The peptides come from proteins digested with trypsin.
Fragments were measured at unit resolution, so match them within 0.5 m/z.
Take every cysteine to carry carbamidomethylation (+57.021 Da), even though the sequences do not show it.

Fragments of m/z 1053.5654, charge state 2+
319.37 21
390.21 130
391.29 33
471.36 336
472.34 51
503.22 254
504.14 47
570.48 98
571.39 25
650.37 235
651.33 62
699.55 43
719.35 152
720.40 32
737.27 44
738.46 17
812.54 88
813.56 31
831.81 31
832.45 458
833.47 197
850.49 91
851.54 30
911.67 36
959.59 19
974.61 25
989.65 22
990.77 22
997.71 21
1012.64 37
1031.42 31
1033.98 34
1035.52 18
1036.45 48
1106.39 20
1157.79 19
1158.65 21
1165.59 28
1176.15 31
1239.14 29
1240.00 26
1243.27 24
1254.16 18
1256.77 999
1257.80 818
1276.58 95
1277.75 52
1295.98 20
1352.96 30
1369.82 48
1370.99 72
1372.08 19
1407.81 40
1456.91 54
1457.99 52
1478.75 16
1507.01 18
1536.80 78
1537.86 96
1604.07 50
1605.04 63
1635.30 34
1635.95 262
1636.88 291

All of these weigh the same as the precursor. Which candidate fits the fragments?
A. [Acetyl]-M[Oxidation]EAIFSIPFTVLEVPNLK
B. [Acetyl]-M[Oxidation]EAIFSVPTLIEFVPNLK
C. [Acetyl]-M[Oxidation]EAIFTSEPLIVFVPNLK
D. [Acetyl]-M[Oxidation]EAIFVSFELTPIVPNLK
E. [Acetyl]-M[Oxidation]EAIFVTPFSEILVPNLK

A
Matches (b and y ions) = 19 for A, 13 for B, 10 for C, 10 for D and 13 for E.

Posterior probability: 99%
Peak assignments:
y11: 1256.77
y11+i: 1257.80
b7-18: 832.45
y4: 471.36
b14+i: 1636.88
b14: 1635.95
b4: 503.22
b5: 650.37
b7-18+i: 833.47
b6-18: 719.35
b3: 390.21
y5: 570.48
b11-18: 1276.58
b7: 850.49
y7: 812.54
b13: 1536.80
b5+i: 651.33
y13: 1456.91
y13+i: 1457.99
b11-18+i: 1277.75
y4+i: 472.34
y14: 1604.07
y12: 1369.82
b4+i: 504.14
b6: 737.27
y6: 699.55
b12: 1407.81
y9: 1012.64
y8: 911.67
b3+i: 391.29
y7+i: 813.56
b7+i: 851.54
y5+i: 571.39
b6+i: 738.46